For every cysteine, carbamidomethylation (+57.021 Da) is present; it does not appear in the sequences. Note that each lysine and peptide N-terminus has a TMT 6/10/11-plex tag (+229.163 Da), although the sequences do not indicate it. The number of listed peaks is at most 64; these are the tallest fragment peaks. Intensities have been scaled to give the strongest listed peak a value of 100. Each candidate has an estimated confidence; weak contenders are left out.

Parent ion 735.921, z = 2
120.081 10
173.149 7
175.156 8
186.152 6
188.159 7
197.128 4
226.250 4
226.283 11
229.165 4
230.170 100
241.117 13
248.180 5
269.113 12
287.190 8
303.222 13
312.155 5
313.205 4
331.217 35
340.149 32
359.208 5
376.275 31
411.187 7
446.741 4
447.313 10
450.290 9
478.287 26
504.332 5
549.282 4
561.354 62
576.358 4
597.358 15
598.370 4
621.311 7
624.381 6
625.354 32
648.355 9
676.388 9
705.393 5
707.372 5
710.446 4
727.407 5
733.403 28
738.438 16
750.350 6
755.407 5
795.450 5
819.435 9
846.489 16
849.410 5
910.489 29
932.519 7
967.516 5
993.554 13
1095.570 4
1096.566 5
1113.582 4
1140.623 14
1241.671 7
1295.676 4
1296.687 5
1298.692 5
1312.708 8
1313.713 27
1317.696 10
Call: TFFLGDGQK (near certain)
Mods: only the fixed ones; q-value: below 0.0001; Protein's organism: Homo sapiens; Measured neutral mass: 1469.827 Da; Residues whose order the peaks leave open: none
Annotated peaks: 120.08 imm(F); 230.17 cleaved tag; 303.22 a1; 331.22 b1; 376.28 y1; 450.29 a2; 478.29 b2; 504.33 y2; 561.35 y3; 597.36 a3; 625.35 b3; 676.39 y4; 710.45 a4; 727.41 precursor-NH3 2+; 733.40 y5; 738.44 b4; 795.45 b5; 846.49 y6; 910.49 b6; 967.52 b7; 993.55 y7; 1095.57 b8; 1096.57 b8 isotope; 1140.62 y8

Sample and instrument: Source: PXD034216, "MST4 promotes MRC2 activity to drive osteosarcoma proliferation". Organism: Homo sapiens. Recorded for this sample: strain: SaOS-2; material: osteosarcoma cells; tmt mix: MST4 overexpression and empty vector control, three replicates each. The peptides come from proteins digested with trypsin. How were the spectra acquired? On Orbitrap Fusion, using HCD.